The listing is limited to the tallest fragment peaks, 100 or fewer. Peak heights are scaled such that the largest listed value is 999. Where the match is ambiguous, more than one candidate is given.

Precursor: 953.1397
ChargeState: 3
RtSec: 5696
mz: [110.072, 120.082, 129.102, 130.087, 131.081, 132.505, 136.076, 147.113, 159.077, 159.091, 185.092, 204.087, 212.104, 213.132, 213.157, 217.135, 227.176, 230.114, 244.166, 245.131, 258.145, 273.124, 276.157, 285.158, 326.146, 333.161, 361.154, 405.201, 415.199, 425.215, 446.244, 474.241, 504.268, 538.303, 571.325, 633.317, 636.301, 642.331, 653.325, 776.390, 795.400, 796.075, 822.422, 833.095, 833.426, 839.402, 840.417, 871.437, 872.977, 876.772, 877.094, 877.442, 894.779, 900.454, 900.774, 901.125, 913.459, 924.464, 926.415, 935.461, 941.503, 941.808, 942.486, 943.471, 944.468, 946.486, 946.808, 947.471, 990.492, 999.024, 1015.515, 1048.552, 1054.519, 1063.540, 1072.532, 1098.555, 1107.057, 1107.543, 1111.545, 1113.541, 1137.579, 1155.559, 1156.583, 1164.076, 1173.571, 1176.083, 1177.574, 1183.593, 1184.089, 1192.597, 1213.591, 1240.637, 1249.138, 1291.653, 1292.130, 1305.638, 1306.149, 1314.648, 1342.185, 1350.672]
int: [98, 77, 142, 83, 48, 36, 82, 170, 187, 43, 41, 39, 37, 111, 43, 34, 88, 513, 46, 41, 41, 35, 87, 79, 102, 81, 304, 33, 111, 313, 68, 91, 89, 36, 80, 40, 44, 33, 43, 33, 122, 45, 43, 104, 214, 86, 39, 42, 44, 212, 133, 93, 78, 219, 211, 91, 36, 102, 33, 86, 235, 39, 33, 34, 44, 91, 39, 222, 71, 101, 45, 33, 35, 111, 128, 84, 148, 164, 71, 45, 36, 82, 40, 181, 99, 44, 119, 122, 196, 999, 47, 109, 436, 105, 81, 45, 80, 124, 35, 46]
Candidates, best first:
1) SAAMLGNSEDHTALSRALSQLAEVEEK (prob. 99%)
Molecular formula: C118H197N35O45S; Share of listed intensity explained: 61%; Bond coverage: 16 of 26; Source protein: Sorting nexin-2 (Snx2, Q9CWK8); Species: Mus musculus; Stretches of unproven order: S1-A2, T12-L18, S19-A22
Peak identities:
110.072 → H immonium
129.102 → y1-H2O
130.087 → y1-NH3
131.081 → a2
147.113 → y1
159.077 → b2
212.104 → b3-H2O
217.135 → internal ML-CO
230.114 → b3
245.131 → internal ML
258.145 → y2-H2O
276.157 → y2
285.158 → internal LGN
333.161 → a4
361.154 → b4
405.201 → y3
446.244 → a5
474.241 → b5
504.268 → y4
633.317 → y5
872.977 → y16++
876.772 → y24+++
900.454 → y25+++
913.459 → b18++
941.503 → y17++
947.471 → p-NH3+++
990.492 → y18-NH3++
999.024 → y18++
1054.519 → y19-H2O++
1063.540 → y19++
1098.555 → y20-NH3++
1107.057 → y20++
1155.559 → y21-NH3++
1164.076 → y21++
1177.574 → b23++
1183.593 → y22-H2O++
1184.089 → y22-NH3++
1192.597 → y22++
1240.637 → y23-NH3++
1249.138 → y23++
1291.653 → b25++
1305.638 → y24-H2O++
1306.149 → y24-NH3++
1314.648 → y24++

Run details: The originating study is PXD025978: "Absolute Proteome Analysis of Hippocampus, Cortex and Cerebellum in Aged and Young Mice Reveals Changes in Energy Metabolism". The sample originates from Mus musculus. Experimental condition: strain: C57BL/10J; extract: SDS lysate, MED FASP LysC and trypsin digest. Enzyme: trypsin. Instrument = Q Exactive HF; fragmentation = HCD.